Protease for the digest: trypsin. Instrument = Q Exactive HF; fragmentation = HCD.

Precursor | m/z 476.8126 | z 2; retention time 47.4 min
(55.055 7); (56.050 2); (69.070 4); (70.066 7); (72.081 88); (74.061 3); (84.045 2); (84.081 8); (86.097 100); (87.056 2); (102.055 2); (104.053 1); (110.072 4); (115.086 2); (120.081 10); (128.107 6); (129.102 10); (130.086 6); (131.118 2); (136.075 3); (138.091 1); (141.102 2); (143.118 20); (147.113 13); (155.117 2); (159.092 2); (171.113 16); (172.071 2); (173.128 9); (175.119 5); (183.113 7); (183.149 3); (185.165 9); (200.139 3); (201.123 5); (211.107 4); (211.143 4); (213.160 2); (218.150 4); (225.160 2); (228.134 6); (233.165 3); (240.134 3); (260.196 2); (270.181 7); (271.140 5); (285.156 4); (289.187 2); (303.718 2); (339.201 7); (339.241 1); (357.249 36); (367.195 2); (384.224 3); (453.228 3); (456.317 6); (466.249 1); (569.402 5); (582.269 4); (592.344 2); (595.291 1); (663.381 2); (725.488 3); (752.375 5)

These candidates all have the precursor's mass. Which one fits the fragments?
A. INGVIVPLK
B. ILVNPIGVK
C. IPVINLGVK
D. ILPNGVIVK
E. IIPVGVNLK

Option A.

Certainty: very strong
Identified fragments:
70.07: P immonium
72.08: V immonium
84.08: K-NH3 immonium
86.10: L/I immonium
87.06: N immonium
129.10: y1-H2O+
130.09: y1-NH3+
147.11: y1+
172.07: NG internal
183.15: PL-CO internal
185.17: VI-CO internal
200.14: a2+
211.11: b2-NH3+
211.14: PL internal
213.16: VI internal
228.13: b2+
260.20: y2+
271.14: NGV internal
285.16: b3+
339.24: y3-H2O+
357.25: y3+
367.20: b4-NH3+
384.22: b4+
456.32: y4+
569.40: y5+
725.49: y7+
Probably mixed in: VAVIGSTHAGVFAAK, 3+, precursor 476.60. Ions: b2+ 171.11, y2+ 218.15, b3+ 270.18, y3+ 289.19, y6+ 592.34, y7+ 663.38